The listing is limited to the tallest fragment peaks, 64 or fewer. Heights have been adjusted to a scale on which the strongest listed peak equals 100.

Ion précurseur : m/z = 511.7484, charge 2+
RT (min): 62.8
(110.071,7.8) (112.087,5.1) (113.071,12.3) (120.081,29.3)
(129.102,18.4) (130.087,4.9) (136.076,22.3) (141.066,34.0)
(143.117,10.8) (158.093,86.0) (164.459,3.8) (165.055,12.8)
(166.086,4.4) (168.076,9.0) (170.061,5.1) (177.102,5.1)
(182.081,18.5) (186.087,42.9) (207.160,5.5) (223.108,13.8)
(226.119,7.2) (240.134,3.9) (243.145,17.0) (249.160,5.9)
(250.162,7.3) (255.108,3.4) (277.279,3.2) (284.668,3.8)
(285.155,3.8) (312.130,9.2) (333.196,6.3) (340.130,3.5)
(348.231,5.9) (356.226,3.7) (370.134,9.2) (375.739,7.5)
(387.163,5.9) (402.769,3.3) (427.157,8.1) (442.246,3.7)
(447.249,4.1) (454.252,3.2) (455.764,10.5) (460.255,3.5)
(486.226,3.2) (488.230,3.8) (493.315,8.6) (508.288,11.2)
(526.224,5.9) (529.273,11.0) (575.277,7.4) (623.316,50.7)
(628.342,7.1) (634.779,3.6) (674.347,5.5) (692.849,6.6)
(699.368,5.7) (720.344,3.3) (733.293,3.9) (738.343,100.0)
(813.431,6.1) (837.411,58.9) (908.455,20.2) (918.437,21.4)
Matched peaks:
182.08: y1 +Y
508.29: y4 +RGL
623.32: y5 +D
738.34: y6 +D
837.41: y7 +V
908.46: y8 +A
186.09: b2 +NA
285.16: b3 +V
168.08: b2-H2O
158.09: a2
387.16: internal DDR
112.09: R-NH3 immonium
136.08: Y immonium
First choice: NAVDDRGLY (prob. 99%)
Precursor error: -0.6 ppm; Matched intensity: 52%; Measured neutral mass: 1021.482 Da; Order not fixed by the main ion series: R6-L8

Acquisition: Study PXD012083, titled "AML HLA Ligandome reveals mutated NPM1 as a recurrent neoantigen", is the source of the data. The sample originates from Homo sapiens. Sample details: material: peripheral blood mononuclear cells; clinical group: acute myeloid leukemia; extract: HLA-bound peptides (immunoprecipitation). Data were acquired on peptides that had not been treated with a protease. Acquired with HCD fragmentation.